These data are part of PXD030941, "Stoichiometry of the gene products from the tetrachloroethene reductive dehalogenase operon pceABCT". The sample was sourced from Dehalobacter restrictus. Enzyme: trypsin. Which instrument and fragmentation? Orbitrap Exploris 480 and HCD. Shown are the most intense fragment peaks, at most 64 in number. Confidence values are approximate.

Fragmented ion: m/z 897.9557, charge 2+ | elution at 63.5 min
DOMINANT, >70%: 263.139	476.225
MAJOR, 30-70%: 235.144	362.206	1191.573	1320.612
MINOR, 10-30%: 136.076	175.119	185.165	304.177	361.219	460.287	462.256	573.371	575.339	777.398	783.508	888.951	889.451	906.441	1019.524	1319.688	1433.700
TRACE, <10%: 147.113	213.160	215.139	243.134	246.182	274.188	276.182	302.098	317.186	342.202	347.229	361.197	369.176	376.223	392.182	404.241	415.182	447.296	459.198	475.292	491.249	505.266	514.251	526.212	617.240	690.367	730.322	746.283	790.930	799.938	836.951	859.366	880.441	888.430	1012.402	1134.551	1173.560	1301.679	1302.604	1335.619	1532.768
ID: VYVIEGDIESDIDTVK 99%
Modifications: none
Elemental formula: C79H127N17O30
Theoretical neutral mass: 1793.8935 Da
Explained intensity: 66%
Order not shown by the fragments: V1-Y2
Peak labels: immonium Y (136.076), y1 (147.113), int. VI-CO (185.165), int. VI (213.160), int. IE-CO (215.139), a2 (235.144), int. IE (243.134), y2 (246.182), b2 (263.139), int. EGD (302.098), int. VIE (342.202), y3 (347.229), b3 (362.206), int. YVI (376.223), int. IEGD (415.182), a4 (447.296), y4 (462.256), b4 (475.292), int. YVIE (505.266), y5 (575.339), y6 (690.367), y7 (777.398), y8-H2O (888.430), parent-H2O++ (888.951), parent-H2O++ iso1 (889.451), y8 (906.441), y9 (1019.524), y10 (1134.551), y11-H2O (1173.560), y11 (1191.573), y12-H2O (1302.604), y12 (1320.612), y13 (1433.700), y14 (1532.768)